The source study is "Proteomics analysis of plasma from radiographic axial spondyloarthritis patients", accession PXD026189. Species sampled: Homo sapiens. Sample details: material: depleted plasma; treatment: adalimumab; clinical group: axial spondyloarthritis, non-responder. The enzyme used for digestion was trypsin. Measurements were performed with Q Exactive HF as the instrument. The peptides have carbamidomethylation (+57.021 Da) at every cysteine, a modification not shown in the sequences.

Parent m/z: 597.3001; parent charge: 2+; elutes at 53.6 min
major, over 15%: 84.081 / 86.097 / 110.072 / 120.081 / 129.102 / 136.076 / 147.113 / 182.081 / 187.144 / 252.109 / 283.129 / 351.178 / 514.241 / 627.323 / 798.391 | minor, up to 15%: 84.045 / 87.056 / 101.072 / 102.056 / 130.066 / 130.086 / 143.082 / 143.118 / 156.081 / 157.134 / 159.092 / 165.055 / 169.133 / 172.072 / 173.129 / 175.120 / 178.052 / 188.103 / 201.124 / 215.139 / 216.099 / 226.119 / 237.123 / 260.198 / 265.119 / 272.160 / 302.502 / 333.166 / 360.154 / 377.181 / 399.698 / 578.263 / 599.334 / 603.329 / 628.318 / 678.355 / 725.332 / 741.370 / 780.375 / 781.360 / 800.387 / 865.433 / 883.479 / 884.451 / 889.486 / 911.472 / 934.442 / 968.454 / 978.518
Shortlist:
1. HNVYINGITY | 0.99
Theoretical neutral mass: 1192.5877 Da; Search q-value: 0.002; Organism: Homo sapiens; Measured neutral mass: 1192.586 Da; Termini: one end was not made by the enzyme
Peak annotations: Imm-L/I = 86.097; Imm-N = 87.056; Imm-H = 110.072; Imm-Y = 136.076; NG internal = 172.072; y1 = 182.081; IT-28 internal = 187.144; IT internal = 215.139; b2 = 252.109; y2-18 = 265.119; GIT internal = 272.160; y2 = 283.129; b3-18 = 333.166; b3 = 351.178; NVY internal = 377.181; b7(2+) = 399.698; b4 = 514.241; a5 = 599.334; b5 = 627.323; b6 = 741.370; b7-18 = 780.375; b7-17 = 781.360; b7 = 798.391; a8 = 883.479; b8 = 911.472